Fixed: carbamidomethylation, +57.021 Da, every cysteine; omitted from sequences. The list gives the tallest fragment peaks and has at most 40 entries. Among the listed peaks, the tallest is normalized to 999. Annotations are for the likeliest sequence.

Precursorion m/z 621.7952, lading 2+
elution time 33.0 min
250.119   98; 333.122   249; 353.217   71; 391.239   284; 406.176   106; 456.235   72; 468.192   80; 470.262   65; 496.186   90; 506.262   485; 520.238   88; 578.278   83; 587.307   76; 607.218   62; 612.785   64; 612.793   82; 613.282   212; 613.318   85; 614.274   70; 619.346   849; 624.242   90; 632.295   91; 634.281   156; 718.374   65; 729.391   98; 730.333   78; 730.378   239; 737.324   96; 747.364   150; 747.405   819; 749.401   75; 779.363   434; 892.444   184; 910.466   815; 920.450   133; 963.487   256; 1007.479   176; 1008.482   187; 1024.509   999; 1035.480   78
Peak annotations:
  391.239 y3
  506.262 y4
  619.346 y5
  747.405 y6
  910.466 y7
  1024.509 y8
  578.278 y9++
  333.122 b3
  496.186 b4
  624.242 b5
  737.324 b6
  729.391 y6-H2O
  730.378 y6-NH3
  1007.479 y8-NH3
  607.218 b5-NH3
  468.192 a4
  612.793 prec-H2O++
  613.282 prec-NH3++
  470.262 internal-QLDL
  520.238 internal-YQLD
  1008.482 y8-NH3 13C
Match: SMNYQLDLMK [very strong, 99%]
Modified residues: none
Elemental formula: C53H87N13O17S2
Theoretical neutral mass: 1241.5784 Da
Share of listed intensity explained: 72%
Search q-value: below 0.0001
Order not shown by the fragments: L8-K10

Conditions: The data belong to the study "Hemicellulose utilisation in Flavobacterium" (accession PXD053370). Taxonomy: Flavobacterium sp. F52. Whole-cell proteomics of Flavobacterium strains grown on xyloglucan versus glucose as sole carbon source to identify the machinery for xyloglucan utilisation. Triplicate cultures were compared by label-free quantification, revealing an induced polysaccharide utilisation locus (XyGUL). Experimental condition: material: whole cells; medium: minimal A medium with glucose. The digestion used trypsin. Instrument for these spectra: Orbitrap Fusion.